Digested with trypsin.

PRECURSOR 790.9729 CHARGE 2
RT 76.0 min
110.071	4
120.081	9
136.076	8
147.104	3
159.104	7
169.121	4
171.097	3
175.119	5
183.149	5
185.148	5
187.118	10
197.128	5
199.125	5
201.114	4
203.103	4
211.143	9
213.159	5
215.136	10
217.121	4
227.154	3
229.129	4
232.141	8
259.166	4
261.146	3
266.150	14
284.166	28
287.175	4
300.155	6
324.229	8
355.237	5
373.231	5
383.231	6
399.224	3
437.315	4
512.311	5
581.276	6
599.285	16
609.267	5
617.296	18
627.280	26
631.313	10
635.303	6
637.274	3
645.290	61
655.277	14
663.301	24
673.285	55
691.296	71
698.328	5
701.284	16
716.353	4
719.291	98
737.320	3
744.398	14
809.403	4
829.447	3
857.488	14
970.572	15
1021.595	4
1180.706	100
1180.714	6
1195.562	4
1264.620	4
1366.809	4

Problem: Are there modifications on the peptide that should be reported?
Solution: No modification to report.

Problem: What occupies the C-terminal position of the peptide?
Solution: That is arginine (R).

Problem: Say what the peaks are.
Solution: y1 (175.119), b2-H2O (197.128), b2 (215.136), y2 (232.141), internal-PLL (324.229), b4-H2O (383.231), internal-PLLI (437.315), y6 (631.313), y7 (744.398), y8 (857.488), y9 (970.572), y11 (1180.706), y13 (1366.809)

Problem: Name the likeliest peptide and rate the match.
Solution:
- LTSVPLLILNGIDGR (confidence 0.99)

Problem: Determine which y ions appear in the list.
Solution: y1, y2, y6, y7, y8, y9, y11 and y13.

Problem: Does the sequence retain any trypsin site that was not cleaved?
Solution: There are none.